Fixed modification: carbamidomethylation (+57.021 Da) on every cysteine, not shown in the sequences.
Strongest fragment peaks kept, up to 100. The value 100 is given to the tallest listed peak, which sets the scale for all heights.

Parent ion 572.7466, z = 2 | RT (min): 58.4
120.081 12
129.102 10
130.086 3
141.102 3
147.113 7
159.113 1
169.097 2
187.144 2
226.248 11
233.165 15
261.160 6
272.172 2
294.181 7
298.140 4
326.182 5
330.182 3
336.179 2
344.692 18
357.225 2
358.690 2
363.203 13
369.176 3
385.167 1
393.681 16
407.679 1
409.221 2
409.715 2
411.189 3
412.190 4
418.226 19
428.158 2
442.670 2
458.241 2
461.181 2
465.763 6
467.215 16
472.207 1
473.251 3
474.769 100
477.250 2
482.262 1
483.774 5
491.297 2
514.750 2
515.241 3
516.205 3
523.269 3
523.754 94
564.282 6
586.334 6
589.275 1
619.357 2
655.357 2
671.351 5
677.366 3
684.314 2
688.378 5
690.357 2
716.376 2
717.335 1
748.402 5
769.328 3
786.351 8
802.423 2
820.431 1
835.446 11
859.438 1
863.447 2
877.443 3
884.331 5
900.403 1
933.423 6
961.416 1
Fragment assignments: {"147.11": "y1 +K", "294.18": "y2 +F", "461.18": "y3 +S(+79.97)", "589.28": "y4 +K", "717.34": "y5 +Q", "884.33": "y6 +S(+79.97)", "442.67": "y6^2", "516.21": "y7^2 +F", "261.16": "b2 +IF", "428.16": "b3 +S(+79.97)", "684.31": "b5 +QK", "129.10": "y1-18", "130.09": "y1-17", "363.20": "y3-98", "491.30": "y4-98", "619.36": "y5-98", "786.35": "y6-98", "393.68": "y6-98^2", "933.42": "y7-98", "467.22": "y7-98^2", "330.18": "b3-98", "458.24": "b4-98", "586.33": "b5-98", "900.40": "b7-98", "233.17": "a2", "523.75": "prec-98^2", "120.08": "imm. F"}
Peptide: IFS(+79.97)QKS(+79.97)FK
ID confidence: very high
Calculated mass: 1143.4767 Da; Precursor error: +1.7 ppm; Share of listed intensity explained: 48%; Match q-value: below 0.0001; Measured neutral mass: 1143.479 Da; Residues the ladder does not order: none

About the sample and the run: The sample was prepared from Arabidopsis thaliana. The digesting enzyme was trypsin. Fragmentation was carried out by HCD, with Q Exactive as the instrument.